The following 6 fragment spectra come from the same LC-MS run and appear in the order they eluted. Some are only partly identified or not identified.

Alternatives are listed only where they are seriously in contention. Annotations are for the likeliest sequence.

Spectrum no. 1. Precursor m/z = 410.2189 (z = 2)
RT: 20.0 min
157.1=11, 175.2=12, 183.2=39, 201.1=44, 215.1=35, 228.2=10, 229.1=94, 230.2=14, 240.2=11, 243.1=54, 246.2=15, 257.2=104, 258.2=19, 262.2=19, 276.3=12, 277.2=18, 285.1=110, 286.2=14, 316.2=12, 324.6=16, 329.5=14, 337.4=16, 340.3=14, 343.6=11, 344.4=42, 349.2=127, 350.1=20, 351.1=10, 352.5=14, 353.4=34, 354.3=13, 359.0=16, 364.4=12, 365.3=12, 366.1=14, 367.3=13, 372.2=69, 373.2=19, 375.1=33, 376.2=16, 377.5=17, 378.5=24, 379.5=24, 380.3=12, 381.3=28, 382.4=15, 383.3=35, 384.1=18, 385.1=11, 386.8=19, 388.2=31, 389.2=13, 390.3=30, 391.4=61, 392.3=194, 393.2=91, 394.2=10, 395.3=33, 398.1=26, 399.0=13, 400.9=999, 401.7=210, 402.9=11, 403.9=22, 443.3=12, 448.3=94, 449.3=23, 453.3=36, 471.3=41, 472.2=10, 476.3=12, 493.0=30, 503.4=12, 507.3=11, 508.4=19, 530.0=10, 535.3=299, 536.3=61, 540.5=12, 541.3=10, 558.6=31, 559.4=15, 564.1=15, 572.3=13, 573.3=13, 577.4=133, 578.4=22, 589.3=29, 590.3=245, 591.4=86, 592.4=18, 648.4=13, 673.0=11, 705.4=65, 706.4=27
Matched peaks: {"448.3": "y4+", "577.4": "y5+", "243.1": "b2+", "372.2": "b3+", "229.1": "y2-NH3+", "215.1": "a2+", "400.9": "parent-H2O++", "373.2": "b3+ iso1", "449.3": "y4+ iso1", "578.4": "y5+ iso1"}
Rank 1: IEEAMVK
Confidence: fair, 80%
Alternative assignments: something else - speculative, 20%
Neutral mass: 818.423 Da

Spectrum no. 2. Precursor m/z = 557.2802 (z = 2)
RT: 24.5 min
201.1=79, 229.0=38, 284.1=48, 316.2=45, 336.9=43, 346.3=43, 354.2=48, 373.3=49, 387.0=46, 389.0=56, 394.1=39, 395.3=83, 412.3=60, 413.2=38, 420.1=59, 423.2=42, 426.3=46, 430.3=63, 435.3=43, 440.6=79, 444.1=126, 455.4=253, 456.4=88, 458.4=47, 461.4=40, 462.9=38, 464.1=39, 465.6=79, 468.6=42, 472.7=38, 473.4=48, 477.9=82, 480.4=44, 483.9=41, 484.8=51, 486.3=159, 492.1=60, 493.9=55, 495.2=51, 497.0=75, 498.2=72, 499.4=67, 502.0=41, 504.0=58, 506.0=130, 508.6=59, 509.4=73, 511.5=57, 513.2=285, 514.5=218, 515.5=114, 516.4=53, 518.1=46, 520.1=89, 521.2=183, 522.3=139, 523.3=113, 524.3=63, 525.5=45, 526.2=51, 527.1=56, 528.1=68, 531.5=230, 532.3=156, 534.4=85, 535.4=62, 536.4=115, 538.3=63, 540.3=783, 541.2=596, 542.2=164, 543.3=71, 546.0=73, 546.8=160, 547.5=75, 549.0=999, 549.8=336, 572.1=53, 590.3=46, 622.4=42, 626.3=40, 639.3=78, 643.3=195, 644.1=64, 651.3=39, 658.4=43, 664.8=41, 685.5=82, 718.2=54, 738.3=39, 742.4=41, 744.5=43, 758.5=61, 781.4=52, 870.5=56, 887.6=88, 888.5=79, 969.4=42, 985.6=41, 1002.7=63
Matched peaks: none made
Rank 1: not identified
Neutral mass: 1112.546 Da

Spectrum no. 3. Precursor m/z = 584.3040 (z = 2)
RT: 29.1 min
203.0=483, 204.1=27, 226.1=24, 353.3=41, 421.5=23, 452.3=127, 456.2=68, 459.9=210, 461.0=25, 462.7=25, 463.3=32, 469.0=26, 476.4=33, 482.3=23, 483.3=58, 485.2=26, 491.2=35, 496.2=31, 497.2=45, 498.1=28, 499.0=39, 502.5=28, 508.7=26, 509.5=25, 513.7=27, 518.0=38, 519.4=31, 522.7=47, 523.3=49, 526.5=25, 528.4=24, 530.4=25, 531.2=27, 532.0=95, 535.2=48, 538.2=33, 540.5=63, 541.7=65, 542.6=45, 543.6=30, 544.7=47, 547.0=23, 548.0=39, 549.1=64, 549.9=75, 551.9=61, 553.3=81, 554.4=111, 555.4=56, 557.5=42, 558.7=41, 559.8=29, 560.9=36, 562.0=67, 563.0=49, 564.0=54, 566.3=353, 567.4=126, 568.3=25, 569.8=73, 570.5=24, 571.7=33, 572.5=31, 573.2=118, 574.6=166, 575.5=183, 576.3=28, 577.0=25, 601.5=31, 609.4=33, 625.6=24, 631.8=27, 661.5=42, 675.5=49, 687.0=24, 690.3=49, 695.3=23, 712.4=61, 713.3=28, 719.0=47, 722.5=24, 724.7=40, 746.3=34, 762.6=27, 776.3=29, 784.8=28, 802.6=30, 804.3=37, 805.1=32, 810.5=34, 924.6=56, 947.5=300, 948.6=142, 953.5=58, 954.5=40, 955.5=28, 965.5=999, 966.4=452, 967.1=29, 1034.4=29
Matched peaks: none made
Rank 1: unidentified
Neutral mass: 1166.593 Da

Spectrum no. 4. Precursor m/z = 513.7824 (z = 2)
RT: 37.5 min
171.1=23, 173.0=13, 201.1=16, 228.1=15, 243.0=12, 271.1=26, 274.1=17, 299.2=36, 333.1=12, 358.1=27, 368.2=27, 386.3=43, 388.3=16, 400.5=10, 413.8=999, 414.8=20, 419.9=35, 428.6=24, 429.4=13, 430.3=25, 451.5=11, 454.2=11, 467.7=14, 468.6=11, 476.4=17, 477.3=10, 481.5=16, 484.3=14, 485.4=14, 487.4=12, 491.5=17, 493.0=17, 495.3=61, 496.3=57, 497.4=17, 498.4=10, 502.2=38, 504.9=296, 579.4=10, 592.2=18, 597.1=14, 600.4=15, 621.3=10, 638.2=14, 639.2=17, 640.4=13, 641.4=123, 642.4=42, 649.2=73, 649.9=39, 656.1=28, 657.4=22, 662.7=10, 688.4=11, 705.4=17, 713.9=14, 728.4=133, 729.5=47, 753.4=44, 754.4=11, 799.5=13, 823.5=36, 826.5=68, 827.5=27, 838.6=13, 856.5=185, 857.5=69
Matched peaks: none made
Rank 1: unknown
Neutral mass: 1025.550 Da

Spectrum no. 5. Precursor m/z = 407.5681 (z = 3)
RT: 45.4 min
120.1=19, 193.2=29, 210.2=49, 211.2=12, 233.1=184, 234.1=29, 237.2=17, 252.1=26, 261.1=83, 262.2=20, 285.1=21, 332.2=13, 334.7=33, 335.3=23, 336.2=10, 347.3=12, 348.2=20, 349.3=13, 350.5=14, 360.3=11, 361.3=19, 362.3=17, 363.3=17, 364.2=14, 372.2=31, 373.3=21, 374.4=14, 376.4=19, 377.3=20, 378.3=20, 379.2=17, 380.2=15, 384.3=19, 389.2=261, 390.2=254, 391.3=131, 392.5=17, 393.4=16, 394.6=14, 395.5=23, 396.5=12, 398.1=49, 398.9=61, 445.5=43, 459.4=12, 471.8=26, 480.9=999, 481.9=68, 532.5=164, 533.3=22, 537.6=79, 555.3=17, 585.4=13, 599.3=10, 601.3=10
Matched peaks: none made
Rank 1: no peptide assigned
Neutral mass: 1219.682 Da

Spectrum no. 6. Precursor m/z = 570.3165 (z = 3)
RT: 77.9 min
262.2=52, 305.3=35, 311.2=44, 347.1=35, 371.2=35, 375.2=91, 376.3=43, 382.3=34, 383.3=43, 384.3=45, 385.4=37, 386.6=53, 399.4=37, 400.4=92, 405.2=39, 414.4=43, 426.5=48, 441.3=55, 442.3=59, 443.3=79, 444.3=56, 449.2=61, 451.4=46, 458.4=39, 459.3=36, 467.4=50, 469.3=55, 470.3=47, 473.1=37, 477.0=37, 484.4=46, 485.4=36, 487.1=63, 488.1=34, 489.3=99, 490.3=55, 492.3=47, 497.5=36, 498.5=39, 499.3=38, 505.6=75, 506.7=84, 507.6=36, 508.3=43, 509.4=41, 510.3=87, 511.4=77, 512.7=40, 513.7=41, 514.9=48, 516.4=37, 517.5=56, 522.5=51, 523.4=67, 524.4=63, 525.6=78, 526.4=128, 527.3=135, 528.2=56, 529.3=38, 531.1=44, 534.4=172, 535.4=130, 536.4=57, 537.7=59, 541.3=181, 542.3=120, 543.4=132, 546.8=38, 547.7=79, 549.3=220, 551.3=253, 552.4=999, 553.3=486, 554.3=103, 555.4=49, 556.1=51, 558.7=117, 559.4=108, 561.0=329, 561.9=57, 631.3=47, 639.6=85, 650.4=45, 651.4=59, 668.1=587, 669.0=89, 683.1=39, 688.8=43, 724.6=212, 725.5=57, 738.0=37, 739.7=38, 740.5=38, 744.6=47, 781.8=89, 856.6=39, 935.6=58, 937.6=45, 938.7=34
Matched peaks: none made
Rank 1: no confident match
Neutral mass: 1707.928 Da

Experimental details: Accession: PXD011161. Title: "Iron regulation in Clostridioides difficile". Source organism: Clostridioides difficile 050-P50-2011. The study examines how Clostridioides difficile adapts to iron limitation and what role the ferric uptake regulator Fur plays, using transcriptomics, proteomics and metabolomics. Wild type and a fur mutant were grown in minimal medium with low (0.2 µM) or high (15 µM) iron and harvested in exponential phase. Protein digestion was performed with trypsin. The instrument in this experiment was LTQ Orbitrap Elite; ions were fragmented by CID. The fragment scans are low resolution (about ±0.5 m/z).